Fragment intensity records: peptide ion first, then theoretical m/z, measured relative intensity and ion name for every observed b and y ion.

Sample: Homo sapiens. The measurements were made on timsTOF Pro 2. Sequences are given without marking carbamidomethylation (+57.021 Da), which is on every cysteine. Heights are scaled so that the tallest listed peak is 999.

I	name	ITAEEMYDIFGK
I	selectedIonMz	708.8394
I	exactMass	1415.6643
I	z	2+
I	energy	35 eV
Ion m/z | Height | annotation
:--- | :--- | :---
742.377 | 999 | y6
415.219 | 754 | b4
1002.460 | 686 | y8
873.417 | 590 | y7
351.203 | 500 | y3
1131.503 | 490 | y9
215.139 | 454 | b2
579.314 | 440 | y5
1303.588 | 422 | y11
464.287 | 413 | y4
1213.545 | 381 | b10
838.365 | 340 | b7
1202.540 | 336 | y10
675.302 | 300 | b6
953.392 | 236 | b8
544.261 | 204 | b5

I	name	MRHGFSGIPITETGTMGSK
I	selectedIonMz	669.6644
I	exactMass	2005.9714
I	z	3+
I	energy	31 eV
Ion m/z | Height | annotation
:--- | :--- | :---
911.414 | 999 | y9
548.790 | 767 | b10^2
886.435 | 725 | b8
387.179 | 664 | b7^2
793.393 | 632 | b15^2
773.351 | 609 | b7
492.248 | 604 | b9^2
443.721 | 539 | b8^2
1121.551 | 539 | y11
599.313 | 511 | b11^2
860.422 | 460 | y17^2
358.668 | 446 | b6^2
663.835 | 428 | b12^2
716.330 | 428 | b6
425.208 | 409 | b3
810.366 | 404 | y8
629.298 | 362 | b5
1024.498 | 321 | y10
681.324 | 270 | y7
291.166 | 256 | y3
561.279 | 246 | y11^2
1096.572 | 242 | b10
887.424 | 223 | b17^2
580.276 | 214 | y6
714.359 | 167 | b13^2
938.473 | 42 | y18^2

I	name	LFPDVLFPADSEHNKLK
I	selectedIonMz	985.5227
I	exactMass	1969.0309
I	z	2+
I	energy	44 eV
Ion m/z | Height | annotation
:--- | :--- | :---
855.468 | 999 | y7
473.239 | 790 | b4
970.495 | 741 | y8
768.436 | 685 | y6
832.460 | 644 | b7
1138.585 | 620 | y10
572.308 | 596 | b5
685.392 | 427 | b6
1398.738 | 395 | y12
1115.577 | 379 | b10
1285.654 | 274 | y11
1041.532 | 266 | y9

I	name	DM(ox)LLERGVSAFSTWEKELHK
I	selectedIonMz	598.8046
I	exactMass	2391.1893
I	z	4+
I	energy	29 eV
Ion m/z | Height | annotation
:--- | :--- | :---
509.255 | 999 | b9^2
392.222 | 938 | y6^2
1055.020 | 854 | b18^2
654.393 | 816 | y5
489.238 | 640 | b4
327.700 | 618 | y5^2
998.478 | 602 | b17^2
526.298 | 579 | y4
969.515 | 541 | y7
652.835 | 480 | y10^2
376.154 | 427 | b3
731.870 | 359 | y12^2
783.436 | 282 | y6
263.070 | 69 | b2

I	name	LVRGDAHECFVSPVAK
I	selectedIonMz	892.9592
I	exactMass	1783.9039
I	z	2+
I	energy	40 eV
Ion m/z | Height | annotation
:--- | :--- | :---
501.303 | 999 | y5
414.271 | 944 | y4
1036.513 | 933 | y9
749.405 | 889 | b7
1371.647 | 845 | b12
1038.479 | 494 | b9
1284.615 | 395 | b11

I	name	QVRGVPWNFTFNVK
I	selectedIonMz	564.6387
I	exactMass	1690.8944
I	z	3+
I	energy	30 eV
Ion m/z | Height | annotation
:--- | :--- | :---
755.409 | 999 | y6
823.457 | 873 | b7
626.330 | 778 | y10^2
469.254 | 639 | b8^2
441.257 | 537 | b4
319.193 | 498 | b6^2
507.293 | 490 | y4
384.235 | 482 | b3
782.425 | 411 | y13^2
869.452 | 411 | y7
540.325 | 375 | b5
542.788 | 375 | b9^2
773.402 | 351 | b13^2
360.224 | 316 | y3
1084.569 | 284 | b9
937.500 | 249 | b8
1152.584 | 249 | y9
608.340 | 182 | y5
1055.531 | 99 | y8
576.795 | 95 | y9^2

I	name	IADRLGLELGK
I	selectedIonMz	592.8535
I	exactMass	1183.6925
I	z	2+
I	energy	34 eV
Ion m/z | Height | annotation
:--- | :--- | :---
868.489 | 999 | b8
1038.594 | 722 | b10
729.451 | 640 | y7
446.261 | 579 | y4
456.257 | 530 | b4
981.573 | 498 | b9
204.134 | 416 | y2
626.362 | 412 | b6
569.341 | 347 | b5
885.552 | 339 | y8
1000.579 | 306 | y9
317.218 | 290 | y3
616.366 | 265 | y6
739.446 | 261 | b7
559.345 | 212 | y5
1071.616 | 188 | y10